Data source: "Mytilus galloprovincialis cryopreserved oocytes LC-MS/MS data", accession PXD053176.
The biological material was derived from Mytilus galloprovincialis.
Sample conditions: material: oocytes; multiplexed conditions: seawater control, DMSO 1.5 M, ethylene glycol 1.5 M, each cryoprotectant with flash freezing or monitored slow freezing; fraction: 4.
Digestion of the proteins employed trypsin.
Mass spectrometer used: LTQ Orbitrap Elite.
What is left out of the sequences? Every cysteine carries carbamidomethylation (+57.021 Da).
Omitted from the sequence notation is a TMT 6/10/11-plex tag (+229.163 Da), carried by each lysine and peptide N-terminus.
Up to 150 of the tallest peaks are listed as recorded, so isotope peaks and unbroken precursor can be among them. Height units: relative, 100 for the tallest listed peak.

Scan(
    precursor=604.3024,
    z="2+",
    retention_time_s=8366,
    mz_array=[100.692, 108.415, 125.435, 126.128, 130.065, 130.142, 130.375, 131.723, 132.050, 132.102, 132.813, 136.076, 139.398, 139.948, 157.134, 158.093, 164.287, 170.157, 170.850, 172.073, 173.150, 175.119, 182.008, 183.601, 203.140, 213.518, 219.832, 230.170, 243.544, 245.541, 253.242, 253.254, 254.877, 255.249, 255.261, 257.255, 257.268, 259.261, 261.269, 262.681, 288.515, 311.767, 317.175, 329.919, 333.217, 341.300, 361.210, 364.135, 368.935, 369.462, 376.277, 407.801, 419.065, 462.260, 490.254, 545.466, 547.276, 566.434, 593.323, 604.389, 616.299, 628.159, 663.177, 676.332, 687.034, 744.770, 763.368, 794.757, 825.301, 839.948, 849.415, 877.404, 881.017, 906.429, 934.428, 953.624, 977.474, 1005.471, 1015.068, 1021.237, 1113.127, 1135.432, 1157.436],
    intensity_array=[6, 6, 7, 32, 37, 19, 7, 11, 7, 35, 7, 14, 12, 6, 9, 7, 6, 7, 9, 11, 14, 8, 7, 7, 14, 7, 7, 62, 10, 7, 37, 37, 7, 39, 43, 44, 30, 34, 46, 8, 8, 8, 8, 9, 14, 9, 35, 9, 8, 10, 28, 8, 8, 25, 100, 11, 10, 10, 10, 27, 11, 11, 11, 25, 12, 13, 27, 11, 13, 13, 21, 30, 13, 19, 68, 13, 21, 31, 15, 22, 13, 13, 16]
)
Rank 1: MEWSGGGAAL (99%)
Modified residues: only the fixed ones
Formula: C50[13C]4H83N12[15N]O16S
Calculated mass: 1206.5906 Da
Precursor mass error: -0.3 ppm
Bond coverage: 8 of 9
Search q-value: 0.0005
Species: Mytilus galloprovincialis
Neutral mass: 1206.590 Da
Order taken from the database: none
Fragment ions: 126.128 -> tag reporter; 130.142 -> tag reporter; 132.102 -> y1; 172.073 -> internal GGG; 203.140 -> y2; 230.170 -> whole tag; 333.217 -> a1; 361.210 -> b1; 462.260 -> a2; 490.254 -> b2; 676.332 -> b3; 763.368 -> b4; 849.415 -> a6; 877.404 -> b6; 906.429 -> a7; 934.428 -> b7; 977.474 -> a8; 1005.471 -> b8